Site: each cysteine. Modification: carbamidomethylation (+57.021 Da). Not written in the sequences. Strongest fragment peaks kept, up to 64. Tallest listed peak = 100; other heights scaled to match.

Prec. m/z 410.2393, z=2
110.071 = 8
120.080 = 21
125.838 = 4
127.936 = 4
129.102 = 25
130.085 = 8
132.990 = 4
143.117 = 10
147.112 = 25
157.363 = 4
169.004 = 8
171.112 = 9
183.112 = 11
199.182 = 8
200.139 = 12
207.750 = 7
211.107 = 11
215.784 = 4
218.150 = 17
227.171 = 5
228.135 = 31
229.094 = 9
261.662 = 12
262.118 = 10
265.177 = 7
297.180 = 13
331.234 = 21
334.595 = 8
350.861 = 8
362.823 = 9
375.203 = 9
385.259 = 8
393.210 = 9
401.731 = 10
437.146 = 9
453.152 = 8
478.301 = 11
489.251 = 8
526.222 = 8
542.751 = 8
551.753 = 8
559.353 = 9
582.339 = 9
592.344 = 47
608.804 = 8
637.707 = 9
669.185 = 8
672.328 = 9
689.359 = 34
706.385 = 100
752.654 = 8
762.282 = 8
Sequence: LNNFLAK
Est. probability: 99%
Calculated monoisotopic mass: 818.4650 Da
Error: -1.2 ppm
Share of listed intensity explained: 61%
Bonds covered: 6 of 6
Precursor neutral mass: 818.464 Da
Fragment ions:
| m/z | ion |
|---|---|
| 147.112 | y1 +K |
| 218.150 | y2 +A |
| 331.234 | y3 +L |
| 478.301 | y4 +F |
| 592.344 | y5 +N |
| 706.385 | y6 +N |
| 228.135 | b2 +LN |
| 489.251 | b4 +NF |
| 129.102 | y1-H2O |
| 130.085 | y1-NH3 |
| 689.359 | y6-NH3 |
| 211.107 | b2-NH3 |
| 200.139 | a2 |
| 401.731 | prec-NH3 2+ |
| 229.094 | internal NN |
| 262.118 | internal NF |
| 375.203 | internal NFL |
| 120.080 | imm. F |

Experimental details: Sample conditions: run type: standard. Note that fragmentation was by HCD. The peptides are synthetic standards.